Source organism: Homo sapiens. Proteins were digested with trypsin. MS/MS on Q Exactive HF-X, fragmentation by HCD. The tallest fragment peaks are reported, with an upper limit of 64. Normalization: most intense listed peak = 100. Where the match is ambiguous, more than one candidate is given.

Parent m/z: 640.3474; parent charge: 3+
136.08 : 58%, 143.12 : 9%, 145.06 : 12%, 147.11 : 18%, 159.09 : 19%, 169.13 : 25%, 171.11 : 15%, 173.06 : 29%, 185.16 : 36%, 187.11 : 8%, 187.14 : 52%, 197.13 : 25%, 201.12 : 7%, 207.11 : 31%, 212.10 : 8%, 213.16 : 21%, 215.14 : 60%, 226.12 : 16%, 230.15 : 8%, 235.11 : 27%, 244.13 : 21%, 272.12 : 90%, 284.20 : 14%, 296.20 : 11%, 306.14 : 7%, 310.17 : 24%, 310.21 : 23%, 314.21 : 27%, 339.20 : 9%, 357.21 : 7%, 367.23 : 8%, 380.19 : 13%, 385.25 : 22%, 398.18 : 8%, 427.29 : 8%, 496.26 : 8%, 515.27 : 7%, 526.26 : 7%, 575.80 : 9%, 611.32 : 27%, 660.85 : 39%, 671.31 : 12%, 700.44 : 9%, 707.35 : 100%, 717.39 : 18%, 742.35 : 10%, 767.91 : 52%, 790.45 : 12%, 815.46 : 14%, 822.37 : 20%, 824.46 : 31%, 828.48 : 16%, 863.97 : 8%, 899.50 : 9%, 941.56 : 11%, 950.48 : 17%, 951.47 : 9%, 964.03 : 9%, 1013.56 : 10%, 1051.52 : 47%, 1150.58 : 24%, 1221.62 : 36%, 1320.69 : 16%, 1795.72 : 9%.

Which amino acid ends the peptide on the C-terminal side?
Lysine, symbol K.

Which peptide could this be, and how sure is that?
GDVLTIVAVTKDPNWYK
Assignment confidence: 99%

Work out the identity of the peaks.
mz,ion
136.08,imm Y
143.12,VA-CO internal
145.06,a2
147.11,y1
159.09,imm W
171.11,VA internal
173.06,b2
185.16,VL-CO internal
187.14,LT-CO internal
197.13,LT-H2O internal
201.12,VT internal
212.10,PN internal
213.16,VL internal
215.14,LT internal
230.15,TK internal
244.13,a3
272.12,b3
284.20,IVA internal
296.20,VLT-H2O internal
310.17,y2
314.21,VLT internal
398.18,PNW internal
427.29,VLTI internal
496.26,y3
526.26,y8++
575.80,y9++
611.32,y10++
660.85,y11++
707.35,y5
717.39,y12++
767.91,y13++
815.46,y14-H2O++
822.37,y6
824.46,y14++
950.48,y7
1051.52,y8
1150.58,y9
1221.62,y10
1320.69,y11

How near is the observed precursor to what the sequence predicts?
Error +0.2 ppm vs. calculated m/z 640.3473.

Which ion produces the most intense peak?
The identity of the m/z 707.35 peak is y5: the last 5 residues (PNWYK), charge 1+.